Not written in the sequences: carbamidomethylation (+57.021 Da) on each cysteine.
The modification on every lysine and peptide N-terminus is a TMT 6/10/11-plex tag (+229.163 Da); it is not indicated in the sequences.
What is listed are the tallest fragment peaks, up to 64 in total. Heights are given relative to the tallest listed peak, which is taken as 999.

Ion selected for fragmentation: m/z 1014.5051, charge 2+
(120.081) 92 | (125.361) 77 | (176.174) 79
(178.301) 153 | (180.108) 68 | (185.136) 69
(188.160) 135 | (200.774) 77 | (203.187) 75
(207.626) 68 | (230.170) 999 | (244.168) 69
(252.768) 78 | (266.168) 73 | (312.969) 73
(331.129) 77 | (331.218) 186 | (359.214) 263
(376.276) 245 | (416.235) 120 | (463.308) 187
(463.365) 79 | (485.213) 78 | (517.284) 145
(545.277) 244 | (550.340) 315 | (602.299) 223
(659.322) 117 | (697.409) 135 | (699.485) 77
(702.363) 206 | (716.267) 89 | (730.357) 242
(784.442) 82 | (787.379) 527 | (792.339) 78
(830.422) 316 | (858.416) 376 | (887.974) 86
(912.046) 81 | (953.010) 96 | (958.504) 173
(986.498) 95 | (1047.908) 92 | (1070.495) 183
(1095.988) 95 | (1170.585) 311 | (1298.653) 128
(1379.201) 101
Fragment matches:
  376.276 y1
  463.308 y2
  550.340 y3
  697.409 y4
  784.442 y5
  958.504 y7
  1170.585 y9
  1298.653 y11
  359.214 b1
  416.235 b2
  545.277 b3
  602.299 b4
  659.322 b5
  730.357 b6
  787.379 b7
  858.416 b8
  1070.495 b10
  331.218 a1
  517.284 a3
  702.363 a6
  830.422 a8
  120.081 Imm-F
  230.170 cleaved tag
Sequence: EGEGGAGAPDSSSFSSK [0.99]
Calculated monoisotopic mass: 2026.9849 Da
Precursor mass error: +5.3 ppm
Matched intensity: 72%
From protein: Microtubule-associated protein 1A (Map1a, Q9QYR6)
Location: 1888-1904
Order not shown by the fragments: P9-D10

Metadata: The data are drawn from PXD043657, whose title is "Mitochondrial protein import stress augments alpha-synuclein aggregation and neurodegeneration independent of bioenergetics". The sample was sourced from Mus musculus. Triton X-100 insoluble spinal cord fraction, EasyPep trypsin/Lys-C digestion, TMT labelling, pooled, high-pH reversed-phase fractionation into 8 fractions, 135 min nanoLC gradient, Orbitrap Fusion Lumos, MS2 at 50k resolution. Sample conditions: material: spinal cord, Triton X-100 insoluble fraction; extract: 0.5% Triton X-100 insoluble fraction. The proteins had been digested by trypsin. Note that the instrument was Orbitrap Fusion Lumos.